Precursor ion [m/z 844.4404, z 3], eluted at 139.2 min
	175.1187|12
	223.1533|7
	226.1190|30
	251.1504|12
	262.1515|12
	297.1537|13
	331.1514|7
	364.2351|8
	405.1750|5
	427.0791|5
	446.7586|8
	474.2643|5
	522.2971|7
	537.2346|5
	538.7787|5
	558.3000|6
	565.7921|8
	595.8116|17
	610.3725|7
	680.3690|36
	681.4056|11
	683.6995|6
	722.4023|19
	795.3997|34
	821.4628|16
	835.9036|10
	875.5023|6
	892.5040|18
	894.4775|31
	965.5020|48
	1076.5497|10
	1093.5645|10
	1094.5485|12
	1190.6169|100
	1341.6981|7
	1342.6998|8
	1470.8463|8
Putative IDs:
1. NPHLLFVATSNFPQAVDSAFLSR | 0.99
Modified residues: none
Molecular formula: C116H175N31O33
Monoisotopic mass: 2530.2969 Da
Precursor error: +1.0 ppm
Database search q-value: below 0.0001
Protein match: AAA ATPase, central region (Rmet_2342, Q1LKV7)
Protein positions: 181-203
Protein's organism: Cupriavidus metallidurans
Neutral mass: 2530.299 Da
Labelled peaks: 1190.6169 is y11 | 965.5020 is y9 | 680.3690 is y6 | 795.3997 is y7 | 894.4775 is y8 | 226.1190 is int PQ | 722.4023 is b6 | 892.5040 is b8 | 595.8116 is y11²⁺ | 821.4628 is b7 | 297.1537 is int PQA | 175.1187 is y1 | 262.1515 is y2 | 251.1504 is int HL | 1076.5497 is y10-NH3 | 1093.5645 is y10 | 364.2351 is int HLL | 1342.6998 is b12 isotope | 446.7586 is b8²⁺ | 331.1514 is b3-H2O | 522.2971 is y4 | 1341.6981 is b12 | 223.1533 is int HL-CO | 558.3000 is b5-NH3 | 538.7787 is y10-NH3²⁺

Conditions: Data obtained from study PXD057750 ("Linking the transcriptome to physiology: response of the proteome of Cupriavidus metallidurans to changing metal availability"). This one is from Cupriavidus metallidurans CH34. The sample: medium: Tris-buffered mineral salt medium with sodium gluconate. Protein cleavage by trypsin. Tandem mass spectra were obtained on Orbitrap Exploris 480 by means of HCD fragmentation.